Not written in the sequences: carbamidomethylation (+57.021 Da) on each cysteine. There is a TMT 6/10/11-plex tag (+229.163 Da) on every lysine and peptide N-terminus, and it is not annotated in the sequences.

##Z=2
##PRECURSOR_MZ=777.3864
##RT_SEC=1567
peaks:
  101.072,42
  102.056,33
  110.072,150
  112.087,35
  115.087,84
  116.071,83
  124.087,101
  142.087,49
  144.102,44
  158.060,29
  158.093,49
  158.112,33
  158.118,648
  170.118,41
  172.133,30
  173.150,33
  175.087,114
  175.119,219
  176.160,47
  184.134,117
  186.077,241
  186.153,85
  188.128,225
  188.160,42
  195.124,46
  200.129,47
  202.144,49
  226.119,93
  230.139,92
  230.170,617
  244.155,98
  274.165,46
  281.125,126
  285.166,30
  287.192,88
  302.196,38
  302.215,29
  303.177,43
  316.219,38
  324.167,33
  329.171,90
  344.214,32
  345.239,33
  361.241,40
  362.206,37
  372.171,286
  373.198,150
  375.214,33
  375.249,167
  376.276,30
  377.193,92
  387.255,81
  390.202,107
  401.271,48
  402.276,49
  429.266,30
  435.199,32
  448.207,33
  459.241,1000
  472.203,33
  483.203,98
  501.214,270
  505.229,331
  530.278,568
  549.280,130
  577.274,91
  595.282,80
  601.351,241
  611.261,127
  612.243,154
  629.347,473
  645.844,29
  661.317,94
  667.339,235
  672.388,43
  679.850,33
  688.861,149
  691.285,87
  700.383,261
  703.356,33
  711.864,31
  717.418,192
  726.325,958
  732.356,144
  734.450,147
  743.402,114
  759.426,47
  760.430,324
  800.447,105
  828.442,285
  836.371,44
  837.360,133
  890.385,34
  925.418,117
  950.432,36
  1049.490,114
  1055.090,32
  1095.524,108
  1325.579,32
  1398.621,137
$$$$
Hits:
1) GGDAVAQPQE(+14.02)HAM (0.30)
What each peak is: y4 (501.214); y6 (726.325); y8 (925.418); y10 (1095.524); b1 (287.192); b2 (344.214); b3 (459.241); b4 (530.278); b5 (629.347); b6 (700.383); b7 (828.442); b11(2+) (667.339); y4-18 (483.203); y5-18 (611.261); y5-17 (612.243); y7-18 (836.371); y7-17 (837.360); a2 (316.219); a5 (601.351); a6 (672.388); a7 (800.447); internal PQE(+14.02)HA (577.274); imm(Q) (101.072); imm(H) (110.072); tag ion (230.170)

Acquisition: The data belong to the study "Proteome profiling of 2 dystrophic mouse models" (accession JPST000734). Sample origin: Mus musculus. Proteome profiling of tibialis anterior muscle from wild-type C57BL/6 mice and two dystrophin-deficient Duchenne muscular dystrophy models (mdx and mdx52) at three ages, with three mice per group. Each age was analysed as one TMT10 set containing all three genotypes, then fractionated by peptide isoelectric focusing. Sample details: strain: C57BL/6 background; material: tibialis anterior muscle; health: mixed: healthy and Duchenne muscular dystrophy models; time: 16 weeks of age; multiplexed genotypes: wild type, mdx, mdx52 (3 mice each); fraction: IEF fraction 32. Digest: trypsin. Peptides were fragmented with HCD and the spectra were recorded on Q Exactive.